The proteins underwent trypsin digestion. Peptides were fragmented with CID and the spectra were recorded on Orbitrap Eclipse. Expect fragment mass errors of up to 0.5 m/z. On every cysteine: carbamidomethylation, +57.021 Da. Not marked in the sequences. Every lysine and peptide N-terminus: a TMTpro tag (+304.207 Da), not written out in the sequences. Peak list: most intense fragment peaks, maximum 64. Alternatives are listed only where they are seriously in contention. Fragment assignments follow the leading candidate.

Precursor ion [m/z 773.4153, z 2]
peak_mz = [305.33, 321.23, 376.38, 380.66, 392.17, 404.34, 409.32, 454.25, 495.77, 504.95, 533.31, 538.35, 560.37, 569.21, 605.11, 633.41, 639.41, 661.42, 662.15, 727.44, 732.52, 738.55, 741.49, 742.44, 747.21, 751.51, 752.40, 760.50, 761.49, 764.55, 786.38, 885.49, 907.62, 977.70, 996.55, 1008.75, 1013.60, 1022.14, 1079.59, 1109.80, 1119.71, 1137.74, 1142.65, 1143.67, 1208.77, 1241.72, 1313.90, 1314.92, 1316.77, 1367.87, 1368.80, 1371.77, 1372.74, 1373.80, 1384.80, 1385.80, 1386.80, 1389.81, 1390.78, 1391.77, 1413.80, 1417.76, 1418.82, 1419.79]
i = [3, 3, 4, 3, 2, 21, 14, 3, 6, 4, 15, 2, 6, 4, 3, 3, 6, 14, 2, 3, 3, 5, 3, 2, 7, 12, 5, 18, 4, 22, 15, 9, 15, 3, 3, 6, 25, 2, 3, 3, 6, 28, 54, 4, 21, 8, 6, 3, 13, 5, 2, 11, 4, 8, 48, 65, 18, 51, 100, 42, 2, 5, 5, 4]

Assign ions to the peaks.
y3 (409.32), y4 (538.35), y5 (639.41), y6 (786.38), y7 (885.49), y8 (1013.60), y9 (1142.65), b1 (404.34), b2 (533.31), b3 (661.42), b4 (760.50), b5 (907.62), b6 (1008.75), b7 (1137.74), b8 (1208.77), b9 (1371.77), y2-NH3 (321.23), y3-NH3 (392.17), y8-NH3 (996.55), b7-H2O (1119.71), a1 (376.38), a3 (633.41), a4 (732.52), p-H2O++ (764.55), b4 isotope (761.49), y9 isotope (1143.67), b9 isotope (1372.74)

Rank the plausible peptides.
VEQVFTEAYR - confident, 99%

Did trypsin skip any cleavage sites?
Missed cleavages: none.

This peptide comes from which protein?
Chromosome partition protein Smc (smc, A0A5P2CYQ6), residues 1176 to 1185.

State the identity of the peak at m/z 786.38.
Assignment for m/z 786.38: y6, i.e. the last 6 residues (FTEAYR), charge 1+.

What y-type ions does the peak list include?
y3, y4, y5, y6, y7, y8 and y9.